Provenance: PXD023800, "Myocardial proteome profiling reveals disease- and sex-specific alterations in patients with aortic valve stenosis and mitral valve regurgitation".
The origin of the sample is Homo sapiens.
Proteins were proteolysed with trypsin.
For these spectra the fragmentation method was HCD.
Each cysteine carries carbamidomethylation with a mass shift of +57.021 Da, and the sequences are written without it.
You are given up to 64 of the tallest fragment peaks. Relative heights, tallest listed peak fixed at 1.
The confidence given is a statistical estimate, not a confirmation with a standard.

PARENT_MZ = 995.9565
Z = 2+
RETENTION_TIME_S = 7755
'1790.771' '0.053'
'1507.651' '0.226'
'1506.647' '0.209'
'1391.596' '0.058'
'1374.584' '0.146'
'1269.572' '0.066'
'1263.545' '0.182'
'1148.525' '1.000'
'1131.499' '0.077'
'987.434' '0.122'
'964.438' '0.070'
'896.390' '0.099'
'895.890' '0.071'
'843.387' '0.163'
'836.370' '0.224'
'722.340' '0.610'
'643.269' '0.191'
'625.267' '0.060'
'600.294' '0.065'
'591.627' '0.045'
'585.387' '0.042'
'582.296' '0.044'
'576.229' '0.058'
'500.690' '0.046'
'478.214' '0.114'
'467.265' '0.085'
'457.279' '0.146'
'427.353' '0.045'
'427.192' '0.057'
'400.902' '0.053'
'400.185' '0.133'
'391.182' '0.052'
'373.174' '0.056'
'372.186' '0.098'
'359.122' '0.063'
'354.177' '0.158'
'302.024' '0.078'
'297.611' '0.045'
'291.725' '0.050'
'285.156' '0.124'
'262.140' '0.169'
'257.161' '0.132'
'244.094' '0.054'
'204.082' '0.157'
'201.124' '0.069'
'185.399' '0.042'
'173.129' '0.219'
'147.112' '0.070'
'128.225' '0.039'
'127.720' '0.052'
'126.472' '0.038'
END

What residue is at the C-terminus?
It is lysine (K).

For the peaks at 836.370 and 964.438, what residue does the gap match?
It works out to 128.068, which fits glutamine (Q) (residue mass 128.059).

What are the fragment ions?
1148.525 y10; 722.340 y6; 1507.651 y13 isotope; 836.370 y7; 173.129 a2; 1506.647 y13; 1263.545 y11; 262.140 y2; 843.387 b9; 354.177 b5-H2O; 1374.584 y12-NH3; 285.156 int(IGGG); 987.434 precursor-NH3++; 478.214 y4; 896.390 y17++ isotope; 372.186 b5; 467.265 b6-H2O; 1131.499 y10-NH3; 895.890 y17++; 964.438 y8; 147.112 y1; 201.124 b2; 1269.572 b13; 600.294 b7; 359.122 int(DQD); 576.229 int(PFSED); 1391.596 y12; 427.192 int(PSQN); 373.174 y3-H2O; 244.094 int(DQ); 1790.771 y17; 391.182 y3; 582.296 b7-H2O

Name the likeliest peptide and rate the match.
SIGGGIDQDPSQNPFSEDK - 0.99

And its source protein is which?
Tax1-binding protein 3 (TAX1BP3, O14907), residues 32 to 50.

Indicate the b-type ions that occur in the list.
b2, b5, b7, b9 and b13.

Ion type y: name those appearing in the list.
y1, y2, y3, y4, y6, y7, y8, y10, y11, y12, y13 and y17.

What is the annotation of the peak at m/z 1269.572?
The peak at m/z 1269.572 is assigned to b13, which represents the first 13 residues (SIGGGIDQDPSQN), charge 1+.